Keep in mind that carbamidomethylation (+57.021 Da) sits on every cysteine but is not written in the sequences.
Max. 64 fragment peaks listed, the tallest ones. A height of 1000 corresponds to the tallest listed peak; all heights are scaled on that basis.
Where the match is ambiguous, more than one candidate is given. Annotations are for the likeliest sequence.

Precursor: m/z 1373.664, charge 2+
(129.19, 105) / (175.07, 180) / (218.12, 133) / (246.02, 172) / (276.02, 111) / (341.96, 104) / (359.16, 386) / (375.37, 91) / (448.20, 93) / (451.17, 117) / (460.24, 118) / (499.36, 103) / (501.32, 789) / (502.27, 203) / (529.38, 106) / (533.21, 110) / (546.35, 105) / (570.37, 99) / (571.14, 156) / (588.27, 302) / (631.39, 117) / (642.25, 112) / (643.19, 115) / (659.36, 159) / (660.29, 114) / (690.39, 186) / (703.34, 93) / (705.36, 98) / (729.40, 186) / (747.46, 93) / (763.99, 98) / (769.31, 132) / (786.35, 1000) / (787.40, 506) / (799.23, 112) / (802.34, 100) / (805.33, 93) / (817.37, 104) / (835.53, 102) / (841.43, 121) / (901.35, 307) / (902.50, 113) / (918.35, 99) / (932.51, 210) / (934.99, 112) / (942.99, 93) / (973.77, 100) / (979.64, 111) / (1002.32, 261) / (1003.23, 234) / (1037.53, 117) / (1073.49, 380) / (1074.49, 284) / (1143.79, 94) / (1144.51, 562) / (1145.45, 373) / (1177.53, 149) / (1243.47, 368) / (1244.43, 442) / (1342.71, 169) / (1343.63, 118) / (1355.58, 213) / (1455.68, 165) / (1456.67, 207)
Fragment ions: y1+ +R (175.07), y2+ +T (276.02), y4+ +PQ (501.32), y6+ +PM (729.40), y7+ +G (786.35), y8+ +D (901.35), y9+ +T (1002.32), y10+ +A (1073.49), y11+ +A (1144.51), y12+ +V (1243.47), y13+ +V (1342.71), y14+ +L (1455.68), y23++ (1143.79), b2+ +NM (246.02), b3+ +I (359.16), b4+ +T (460.24), b6+ +GA (588.27), b7+ +A (659.36), b12+ (1177.53), b6-NH3+ (571.14), b7-NH3+ (642.25), a2+ (218.12), a7+ (631.39), b8-H2O+ or y7-NH3+ (769.31), y4+ M+1 (502.27), y8+ M+1 (902.50), y10+ M+1 (1074.49), y11+ M+1 (1145.45), y13+ M+1 (1343.63)
Shortlist:
  NMITGAAQM[Oxidation]DGAILVVAATDGPMPQTR with an M+1 precursor [possible, 40%]
  NMITGAAQ[Deamidated]M[Oxidation]DGAILVVAATDGPMPQTR [unlikely, 20%]
  another sequence or form [possible, 40%]
Either deamidation, or the instrument picked a heavier isotope.

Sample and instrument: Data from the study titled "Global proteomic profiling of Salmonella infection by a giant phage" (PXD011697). Sample conditions: organism: Salmonella enterica serovar Typhimurium; material: cells; medium: M9CA medium with glucose. The digesting enzyme was trypsin. The data come from Orbitrap Fusion Lumos. MS2 resolution: low (0.5 m/z tolerance).